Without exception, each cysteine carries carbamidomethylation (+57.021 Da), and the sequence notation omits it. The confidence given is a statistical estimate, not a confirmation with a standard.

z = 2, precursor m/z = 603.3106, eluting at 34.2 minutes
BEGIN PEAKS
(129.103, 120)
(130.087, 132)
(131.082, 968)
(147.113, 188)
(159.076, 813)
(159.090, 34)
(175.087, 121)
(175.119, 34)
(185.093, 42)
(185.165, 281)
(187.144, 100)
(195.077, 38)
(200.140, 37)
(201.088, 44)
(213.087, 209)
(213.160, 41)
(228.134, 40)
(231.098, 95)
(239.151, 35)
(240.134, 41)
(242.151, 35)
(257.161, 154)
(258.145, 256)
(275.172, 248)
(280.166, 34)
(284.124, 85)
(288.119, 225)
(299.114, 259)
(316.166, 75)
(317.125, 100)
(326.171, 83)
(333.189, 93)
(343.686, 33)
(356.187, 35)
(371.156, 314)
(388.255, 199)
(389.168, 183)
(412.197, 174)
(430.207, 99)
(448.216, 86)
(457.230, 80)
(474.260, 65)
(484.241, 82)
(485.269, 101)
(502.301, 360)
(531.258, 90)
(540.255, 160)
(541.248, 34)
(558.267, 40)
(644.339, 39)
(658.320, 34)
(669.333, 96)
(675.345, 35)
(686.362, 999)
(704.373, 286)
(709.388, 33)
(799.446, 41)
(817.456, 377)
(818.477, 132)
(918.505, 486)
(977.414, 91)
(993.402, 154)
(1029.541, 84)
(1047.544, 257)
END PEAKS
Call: SAETLWEIQ[Deamidated]K
P(correct): 90%
Mods: deamidation on Q9
Chemical formula: C54H84N12O19
Calculated mass: 1204.5976 Da
Mass error: +7.5 ppm
Share of listed intensity explained: 60%
Source protein: L-lactate dehydrogenase A-like 6A (LDHAL6A, Q6ZMR3)
Residues the ladder does not order: S1-A2, W6-Q9
Annotation: 129.10: y_1-H2O | 130.09: y_1-NH3 | 131.08: a_2 | 147.11: y_1 | 159.08: b_2 | 159.09: imm. W | 201.09: int AE | 213.09: int ET-H2O | 231.10: int ET | 258.15: y_2-H2O | 288.12: b_3 | 343.69: y_5-H2O(2+) | 371.16: b_4-H2O | 389.17: b_4 | 484.24: b_5-H2O | 686.36: y_5-H2O | 704.37: y_5 | 799.45: y_6-H2O | 817.46: y_6 | 918.51: y_7 | 1029.54: y_8-H2O | 1047.54: y_8

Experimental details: Sample source (organism): Homo sapiens. The digest was prepared with trypsin. Which fragmentation method? HCD.